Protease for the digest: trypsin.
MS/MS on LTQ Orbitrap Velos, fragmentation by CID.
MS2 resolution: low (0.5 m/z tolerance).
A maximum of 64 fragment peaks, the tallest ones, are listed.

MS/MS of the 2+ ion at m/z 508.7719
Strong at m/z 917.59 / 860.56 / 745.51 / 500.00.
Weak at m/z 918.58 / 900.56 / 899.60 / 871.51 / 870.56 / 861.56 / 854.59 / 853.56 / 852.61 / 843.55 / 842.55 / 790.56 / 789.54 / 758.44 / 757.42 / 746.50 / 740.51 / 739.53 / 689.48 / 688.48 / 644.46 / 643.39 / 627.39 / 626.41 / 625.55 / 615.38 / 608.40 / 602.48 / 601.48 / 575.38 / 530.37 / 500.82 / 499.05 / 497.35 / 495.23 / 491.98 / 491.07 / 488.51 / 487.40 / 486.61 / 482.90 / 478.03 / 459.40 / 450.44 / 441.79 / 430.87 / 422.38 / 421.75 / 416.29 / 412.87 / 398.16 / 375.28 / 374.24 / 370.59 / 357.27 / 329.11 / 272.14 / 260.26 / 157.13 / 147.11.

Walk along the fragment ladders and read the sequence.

Precursor m/z 508.7719, charge 2+, neutral mass 1015.529 Da.

y ladder as read from the C-terminus, with water plus a proton (19.018) as the base:
y2 260.26: +241.24 = a mass that would fit K/Q + L/I
y3 374.24: +113.98 = N
y4 487.40: +113.16 = L/I
y5 601.48: +114.08 = N
y6 688.48: +87.00 = S
y7 745.51: +57.03 = G
y8 860.56: +115.05 = D
y9 917.59: +57.03 = G
Delta mass, final y ion to intact peptide (MH+): 98.95 = V

The b ladder begins at 1.007 (a proton) and is read from the N-terminus:
b 157.13: +156.12 = a mass that would fit R, or G + V
b 272.14: +115.01 = D
b 329.11: +56.97 = G
b 416.29: +87.18 = S
b 530.37: +114.08 = N
b 643.39: +113.02 = L/I
b 757.42: +114.03 = N
b 870.56: +113.14 = L/I
MH+ minus water minus the last b ion: 127.97 = K/Q

With a calculated mass of 1015.530 Da, VGDGSNINIK is the matched peptide. The ladders do not distinguish L from I or K from Q.

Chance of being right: 0.99
Fragment matches: 157.13 b2, 260.26 y2, 272.14 b3, 329.11 b4, 374.24 y3, 375.28 y3 isotope, 398.16 b5-H2O, 416.29 b5, 430.87 y8²⁺, 459.40 y9²⁺, 487.40 y4, 488.51 y4 isotope, 500.00 parent-H2O²⁺, 530.37 b6, 601.48 y5, 602.48 y5 isotope, 626.41 b7-NH3, 627.39 b7-NH3 isotope, 643.39 b7, 644.46 b7 isotope, 688.48 y6, 689.48 y6 isotope, 745.51 y7, 746.50 y7 isotope, 757.42 b8, 758.44 b8 isotope, 852.61 b9-H2O, 853.56 b9-NH3, 854.59 b9-NH3 isotope, 860.56 y8, 861.56 y8 isotope, 870.56 b9, 871.51 b9 isotope, 899.60 y9-H2O, 917.59 y9, 918.58 y9 isotope